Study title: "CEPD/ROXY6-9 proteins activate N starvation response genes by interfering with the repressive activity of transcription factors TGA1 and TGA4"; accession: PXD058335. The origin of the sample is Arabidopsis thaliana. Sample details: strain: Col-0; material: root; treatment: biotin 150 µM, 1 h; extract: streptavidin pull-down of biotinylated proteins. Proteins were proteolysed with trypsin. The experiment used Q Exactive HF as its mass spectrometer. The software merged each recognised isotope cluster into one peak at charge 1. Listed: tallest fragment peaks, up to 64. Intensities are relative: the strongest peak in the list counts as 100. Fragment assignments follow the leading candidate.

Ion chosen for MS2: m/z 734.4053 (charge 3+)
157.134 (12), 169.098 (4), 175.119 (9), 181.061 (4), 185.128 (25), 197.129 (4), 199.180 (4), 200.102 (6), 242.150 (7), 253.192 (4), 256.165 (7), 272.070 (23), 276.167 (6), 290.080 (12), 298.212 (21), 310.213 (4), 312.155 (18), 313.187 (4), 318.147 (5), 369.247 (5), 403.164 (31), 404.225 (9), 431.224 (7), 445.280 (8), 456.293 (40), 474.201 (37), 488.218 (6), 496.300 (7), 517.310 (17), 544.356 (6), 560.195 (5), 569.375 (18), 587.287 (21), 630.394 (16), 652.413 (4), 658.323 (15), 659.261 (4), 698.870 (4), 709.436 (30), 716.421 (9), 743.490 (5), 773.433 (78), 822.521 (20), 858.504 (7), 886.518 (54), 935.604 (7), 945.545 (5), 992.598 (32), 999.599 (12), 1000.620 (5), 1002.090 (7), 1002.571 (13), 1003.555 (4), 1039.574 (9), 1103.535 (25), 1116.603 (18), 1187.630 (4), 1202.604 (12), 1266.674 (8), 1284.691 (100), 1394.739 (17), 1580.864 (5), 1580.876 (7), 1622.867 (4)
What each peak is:
157.134: a2
175.119: y1
185.128: b2
298.212: b3
318.147: int. LGM[Oxidation]
445.280: b4
456.293: y4
544.356: b5
569.375: y5
652.413: y6-CH4SO
709.436: y7-CH4SO
716.421: y6
822.521: y8-CH4SO
886.518: y8
935.604: y9-CH4SO
999.599: y9
1103.535: b11
1202.604: b12
Hits:
#1 ALLFVDNSGADVILGM[Oxidation]LPLAR [confident]
Modified residues: oxidation on M16
Monoisotopic mass: 2200.1926 Da
Error: +0.7 ppm
Share of listed intensity explained: 34%
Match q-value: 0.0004
Precursor neutral mass: 2200.194 Da
Order not shown by the fragments: A1-L2, D6-D11, L14-G15, P18-A20